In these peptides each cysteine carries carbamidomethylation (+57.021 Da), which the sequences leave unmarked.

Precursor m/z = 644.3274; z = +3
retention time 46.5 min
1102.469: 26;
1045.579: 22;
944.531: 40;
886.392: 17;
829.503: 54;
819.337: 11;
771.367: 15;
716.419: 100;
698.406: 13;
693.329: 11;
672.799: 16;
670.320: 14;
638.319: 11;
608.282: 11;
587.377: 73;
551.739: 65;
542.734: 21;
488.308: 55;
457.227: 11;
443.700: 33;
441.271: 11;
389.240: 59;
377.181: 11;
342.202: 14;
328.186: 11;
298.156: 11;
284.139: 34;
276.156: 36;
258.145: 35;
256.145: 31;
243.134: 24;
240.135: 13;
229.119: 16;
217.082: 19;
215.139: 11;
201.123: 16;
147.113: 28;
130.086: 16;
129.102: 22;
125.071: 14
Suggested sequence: PWKEETDTDLEVVLEK
Match probability: 0.99
Other contenders: none
Mods: none
Elemental formula: C86H135N19O31
Calculated monoisotopic mass: 1929.9571 Da
Mass error: +1.7 ppm
Explained intensity: 94%
Bond coverage: 12 of 15
Source protein: Lysine-rich nucleolar protein 1 (KNOP1, Q1ED39)
Protein positions: 303-318
Order not shown by the fragments: P1-W2, K3-E5
Peaks accounted for: 129.10 is y1-H2O | 130.09 is y1-NH3 | 147.11 is y1 | 201.12 is int DL-CO | 215.14 is int LE-CO | 217.08 is int TD | 229.12 is int DL | 243.13 is int LE | 256.15 is a2 | 258.15 is y2-H2O | 276.16 is y2 | 284.14 is b2 | 328.19 is int EVV | 342.20 is int LEV | 377.18 is b6-H2O++ | 389.24 is y3 | 441.27 is int LEVV | 443.70 is b7++ | 457.23 is int DLEV | 488.31 is y4 | 542.73 is b9-H2O++ | 551.74 is b9++ | 587.38 is y5 | 608.28 is b10++ | 638.32 is p-H2O+++ | 670.32 is b5 | 672.80 is b11++ | 698.41 is y6-H2O | 716.42 is y6 | 771.37 is b6 | 829.50 is y7 | 886.39 is b7 | 944.53 is y8 | 1045.58 is y9 | 1102.47 is b9

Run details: The sample was prepared from Homo sapiens. Tandem mass spectra were obtained by HCD.